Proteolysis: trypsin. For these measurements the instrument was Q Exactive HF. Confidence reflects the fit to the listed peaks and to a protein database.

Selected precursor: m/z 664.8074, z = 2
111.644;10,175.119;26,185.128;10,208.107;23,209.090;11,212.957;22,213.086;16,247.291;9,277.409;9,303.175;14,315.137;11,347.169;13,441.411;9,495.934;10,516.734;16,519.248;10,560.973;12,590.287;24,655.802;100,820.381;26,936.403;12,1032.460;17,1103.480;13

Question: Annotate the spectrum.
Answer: 175.119 [y_1 +R], 303.175 [y_2 +Q], 519.248 [y_4 +SE], 590.287 [y_5 +A], 820.381 [y_7 +TE], 1032.460 [y_9 +PD], 516.734 [y_9++], 1103.480 [y_10 +A], 208.107 [b_2-H2O], 209.090 [b_2-NH3], 655.802 [p-H2O++], 213.086 [internal-PD]

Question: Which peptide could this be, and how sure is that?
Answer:
  QPAPDTEASEQR | 0.99

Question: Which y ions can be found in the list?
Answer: y1, y2, y4, y5, y7, y9 and y10.

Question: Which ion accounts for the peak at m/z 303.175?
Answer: What appears at m/z 303.175 is y_2, namely the last 2 residues (QR), charge 1+.